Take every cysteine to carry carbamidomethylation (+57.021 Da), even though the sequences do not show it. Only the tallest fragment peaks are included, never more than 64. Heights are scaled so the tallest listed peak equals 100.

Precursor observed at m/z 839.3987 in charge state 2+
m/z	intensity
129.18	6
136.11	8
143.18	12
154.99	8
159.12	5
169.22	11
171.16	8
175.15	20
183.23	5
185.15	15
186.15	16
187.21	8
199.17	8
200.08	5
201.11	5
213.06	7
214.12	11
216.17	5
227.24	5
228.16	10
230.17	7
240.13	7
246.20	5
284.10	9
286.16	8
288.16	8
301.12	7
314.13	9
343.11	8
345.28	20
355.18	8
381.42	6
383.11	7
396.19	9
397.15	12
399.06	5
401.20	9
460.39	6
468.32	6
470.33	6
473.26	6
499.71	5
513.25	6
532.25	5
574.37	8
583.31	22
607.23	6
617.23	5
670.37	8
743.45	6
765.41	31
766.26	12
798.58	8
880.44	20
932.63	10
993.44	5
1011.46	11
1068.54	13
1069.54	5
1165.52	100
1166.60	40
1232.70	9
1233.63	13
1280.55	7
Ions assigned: 143.18 (a2); 171.16 (b2); 175.15 (y1); 228.16 (y2-18); 246.20 (y2); 284.10 (b3); 345.28 (y3); 460.39 (y4); 513.25 (b5); 583.31 (y11^2); 607.23 (y5); 765.41 (y7); 766.26 (y7+i); 880.44 (y8); 993.44 (y9-18); 1011.46 (y9); 1068.54 (y10); 1069.54 (y10+i); 1165.52 (y11); 1166.60 (y11+i); 1280.55 (y12)
Best match: GLINDPGMDGTFDVAR
Est. probability: 99%
Other candidates: none
Modifications: none | Chemical formula: C71H112N20O25S | Calculated monoisotopic mass: 1676.7828 Da | Precursor mass error: +0.0 ppm | Share of listed intensity explained: 53% | Backbone bonds with an ion: 13 of 15 | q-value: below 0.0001 | From protein: Phospho-2-dehydro-3-deoxyheptonate aldolase (MSMEI_2729, I7G0N8) | Residues: 113-128 | Protein's organism: Mycolicibacterium smegmatis | Residues whose order the peaks leave open: G1-L2, G10-T11

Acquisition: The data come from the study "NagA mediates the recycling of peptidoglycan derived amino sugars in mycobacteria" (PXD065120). The sample analysed here came from Mycolicibacterium smegmatis. Protein cleavage by trypsin. Data acquired on Orbitrap Fusion. MS2 resolution: low (0.5 m/z tolerance).